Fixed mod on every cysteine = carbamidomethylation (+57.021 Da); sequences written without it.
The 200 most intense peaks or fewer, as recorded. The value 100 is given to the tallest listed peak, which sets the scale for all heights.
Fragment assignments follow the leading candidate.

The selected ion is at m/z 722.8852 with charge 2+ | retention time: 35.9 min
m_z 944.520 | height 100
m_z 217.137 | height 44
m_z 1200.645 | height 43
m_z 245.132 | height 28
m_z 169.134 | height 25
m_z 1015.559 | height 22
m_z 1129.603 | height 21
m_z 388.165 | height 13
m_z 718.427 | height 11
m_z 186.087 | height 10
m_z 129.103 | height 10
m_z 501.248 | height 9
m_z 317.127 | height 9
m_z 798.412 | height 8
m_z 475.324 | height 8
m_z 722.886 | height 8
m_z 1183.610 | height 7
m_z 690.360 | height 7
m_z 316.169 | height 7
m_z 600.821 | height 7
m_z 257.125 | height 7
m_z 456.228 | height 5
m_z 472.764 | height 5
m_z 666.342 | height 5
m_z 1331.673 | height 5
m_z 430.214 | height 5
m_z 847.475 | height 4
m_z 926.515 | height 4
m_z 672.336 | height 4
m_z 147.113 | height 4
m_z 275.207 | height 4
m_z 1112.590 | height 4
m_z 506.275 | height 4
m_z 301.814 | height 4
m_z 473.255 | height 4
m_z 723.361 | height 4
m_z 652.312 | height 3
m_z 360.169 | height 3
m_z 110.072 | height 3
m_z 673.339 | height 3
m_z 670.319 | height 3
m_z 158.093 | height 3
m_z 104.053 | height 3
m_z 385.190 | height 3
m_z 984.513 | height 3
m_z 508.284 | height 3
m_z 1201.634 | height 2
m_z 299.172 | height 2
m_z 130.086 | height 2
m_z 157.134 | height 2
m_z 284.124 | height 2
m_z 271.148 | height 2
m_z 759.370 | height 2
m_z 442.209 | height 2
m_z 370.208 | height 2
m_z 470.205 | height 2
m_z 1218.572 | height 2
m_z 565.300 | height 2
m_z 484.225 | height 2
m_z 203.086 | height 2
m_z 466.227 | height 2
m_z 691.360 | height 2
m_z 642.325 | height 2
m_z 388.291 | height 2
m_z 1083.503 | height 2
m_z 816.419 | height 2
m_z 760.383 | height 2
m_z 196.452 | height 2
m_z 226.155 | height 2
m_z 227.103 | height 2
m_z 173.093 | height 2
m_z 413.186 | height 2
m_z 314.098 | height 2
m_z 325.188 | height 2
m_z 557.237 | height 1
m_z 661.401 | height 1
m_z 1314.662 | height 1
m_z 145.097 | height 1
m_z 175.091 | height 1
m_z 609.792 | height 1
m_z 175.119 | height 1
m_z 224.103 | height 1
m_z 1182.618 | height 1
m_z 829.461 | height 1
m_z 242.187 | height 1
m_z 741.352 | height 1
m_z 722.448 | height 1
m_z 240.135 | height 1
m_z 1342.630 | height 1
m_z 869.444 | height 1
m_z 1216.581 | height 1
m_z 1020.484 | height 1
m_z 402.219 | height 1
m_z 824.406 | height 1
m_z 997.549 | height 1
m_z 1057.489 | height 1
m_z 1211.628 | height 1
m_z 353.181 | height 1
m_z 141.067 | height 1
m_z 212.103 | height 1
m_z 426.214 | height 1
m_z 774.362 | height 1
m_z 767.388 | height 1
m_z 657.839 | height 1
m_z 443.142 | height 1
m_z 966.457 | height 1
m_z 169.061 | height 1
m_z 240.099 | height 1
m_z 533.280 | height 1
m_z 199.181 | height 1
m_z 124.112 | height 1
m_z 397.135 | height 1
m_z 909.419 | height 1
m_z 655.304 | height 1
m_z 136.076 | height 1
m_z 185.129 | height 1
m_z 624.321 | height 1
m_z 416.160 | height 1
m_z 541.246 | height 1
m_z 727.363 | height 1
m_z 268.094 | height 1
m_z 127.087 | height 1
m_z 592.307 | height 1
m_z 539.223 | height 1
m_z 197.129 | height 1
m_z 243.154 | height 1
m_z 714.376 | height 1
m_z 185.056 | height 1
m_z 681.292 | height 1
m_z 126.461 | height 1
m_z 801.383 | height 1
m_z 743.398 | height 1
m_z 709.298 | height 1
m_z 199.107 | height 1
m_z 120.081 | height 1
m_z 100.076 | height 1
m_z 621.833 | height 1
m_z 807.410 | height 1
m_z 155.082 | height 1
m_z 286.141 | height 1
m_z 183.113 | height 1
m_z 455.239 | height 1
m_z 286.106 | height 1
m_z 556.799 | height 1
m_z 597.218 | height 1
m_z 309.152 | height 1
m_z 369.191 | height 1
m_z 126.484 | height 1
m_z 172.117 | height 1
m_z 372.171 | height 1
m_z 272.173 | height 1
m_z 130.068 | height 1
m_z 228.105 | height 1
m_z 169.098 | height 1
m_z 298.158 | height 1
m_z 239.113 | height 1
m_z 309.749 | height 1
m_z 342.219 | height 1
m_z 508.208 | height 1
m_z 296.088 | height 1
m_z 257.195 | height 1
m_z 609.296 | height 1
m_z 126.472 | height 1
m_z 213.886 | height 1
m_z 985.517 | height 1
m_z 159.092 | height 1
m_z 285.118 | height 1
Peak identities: y1 +K (147.113), y2 +K (275.207), y3 +L (388.291), y4 +S (475.324), y5 +W (661.401), y6 +G (718.427), y7 +E (847.475), y8 +P (944.520), y8²⁺ (472.764), y9 +A (1015.559), y9²⁺ (508.284), y10 +N (1129.603), y10²⁺ (565.300), y11 +A (1200.645), y11²⁺ (600.821), y12 +M (1331.673), y12²⁺ (666.342), b2 +IM (245.132), b3 +A (316.169), b4 +N (430.214), b5 +A (501.248), b10 (1057.489), y1-H2O (129.103), y1-NH3 (130.086), y2-H2O (257.195), y7-H2O (829.461), y8-H2O (926.515), y9-H2O (997.549), y11-H2O (1182.618), y11-NH3 (1183.610), y11-NH3²⁺ (592.307), y12-NH3 (1314.662), y12-NH3²⁺ (657.839), b3-H2O (298.158), b4-NH3 (413.186), b5-NH3 (484.225), a2 (217.137), a4 (402.219), a5 (473.255), p-NH3²⁺ (714.376), p²⁺ (722.886), int AN-CO (158.093), int AP (169.098), int MA-CO (175.091), int AN (186.087), int PE-CO (199.107), int MA (203.086), int PE (227.103), int LK (242.187), int ANA (257.125), int PEG (284.124), int MAN (317.127), int MANA (388.165), int PEGW (470.205), int PEGWS (557.237), int PEGWSL (670.319), M immonium (104.053), W immonium (159.092), int PE+i (228.105)
Best match: IMANAPEGWSLKK
Reliability: 0.99
Other contenders: none
Modifications: none | Formula: C65H105N17O18S | Precursor error: +1.0 ppm | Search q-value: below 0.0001 | From protein: 2,3-bisphosphoglycerate-independent phosphoglycerate mutase (SMACR_03693, A0A8S9A4J1) | Peptide ends: one end was not made by the enzyme

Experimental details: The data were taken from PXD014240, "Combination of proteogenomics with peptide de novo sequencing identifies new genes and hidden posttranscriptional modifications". The sample under study is from Sordaria macrospora. The sample: strain: R19027 (wild type); genotype: wild type; genome: PRJNA391581; material: mycelium; time: 7 days; medium: BMM liquid medium; method: trypsin digestion, pH 8. Digestion protease: trypsin.